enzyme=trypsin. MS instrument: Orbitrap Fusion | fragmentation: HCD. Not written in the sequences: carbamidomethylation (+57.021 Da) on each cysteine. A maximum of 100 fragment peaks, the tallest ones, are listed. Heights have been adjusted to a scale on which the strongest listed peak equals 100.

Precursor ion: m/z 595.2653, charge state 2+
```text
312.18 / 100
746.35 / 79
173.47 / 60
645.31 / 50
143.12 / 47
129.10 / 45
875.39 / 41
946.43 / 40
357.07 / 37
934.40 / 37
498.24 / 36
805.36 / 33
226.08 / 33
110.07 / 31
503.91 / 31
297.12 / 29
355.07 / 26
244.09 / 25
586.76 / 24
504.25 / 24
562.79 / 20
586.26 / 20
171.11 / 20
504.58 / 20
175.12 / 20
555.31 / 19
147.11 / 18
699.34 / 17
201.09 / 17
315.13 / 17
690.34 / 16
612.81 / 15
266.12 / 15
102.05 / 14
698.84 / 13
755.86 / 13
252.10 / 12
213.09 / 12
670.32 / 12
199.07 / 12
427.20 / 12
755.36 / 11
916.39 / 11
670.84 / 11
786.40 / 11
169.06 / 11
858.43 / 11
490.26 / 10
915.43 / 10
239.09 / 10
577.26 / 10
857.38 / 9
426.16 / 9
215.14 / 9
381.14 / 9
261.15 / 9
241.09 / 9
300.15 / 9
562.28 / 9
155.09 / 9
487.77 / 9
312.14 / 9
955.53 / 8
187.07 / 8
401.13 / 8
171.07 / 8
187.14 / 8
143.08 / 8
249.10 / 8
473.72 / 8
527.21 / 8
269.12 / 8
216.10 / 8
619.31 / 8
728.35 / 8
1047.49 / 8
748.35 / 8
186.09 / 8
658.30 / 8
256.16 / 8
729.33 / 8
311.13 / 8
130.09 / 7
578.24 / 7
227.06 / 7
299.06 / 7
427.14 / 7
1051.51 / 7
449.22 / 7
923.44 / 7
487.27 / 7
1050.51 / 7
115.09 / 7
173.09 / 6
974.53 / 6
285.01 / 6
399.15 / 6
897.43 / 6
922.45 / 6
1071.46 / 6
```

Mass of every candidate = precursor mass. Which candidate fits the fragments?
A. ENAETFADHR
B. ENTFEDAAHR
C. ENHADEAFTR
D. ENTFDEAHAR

ENAETFADHR, option A.

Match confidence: very high, 99%
Peak assignments:
| m/z | ion |
|---|---|
| 102.05 | a1+ |
| 110.07 | immonium H |
| 175.12 | y1+ |
| 216.10 | a2+ |
| 226.08 | b2-H2O+ |
| 227.06 | b2-NH3+ |
| 244.09 | b2+ |
| 297.12 | b3-H2O+ |
| 312.18 | y2+ |
| 315.13 | b3+ |
| 426.16 | b4-H2O+ |
| 427.14 | b4-NH3+ |
| 427.20 | y3+ |
| 473.72 | y8++ |
| 498.24 | y4+ |
| 527.21 | b5-H2O+ |
| 586.26 | precursor-H2O++ |
| 586.76 | precursor-H2O++ isotope |
| 645.31 | y5+ |
| 729.33 | y6-NH3+ |
| 746.35 | y6+ |
| 857.38 | y7-H2O+ |
| 875.39 | y7+ |
| 946.43 | y8+ |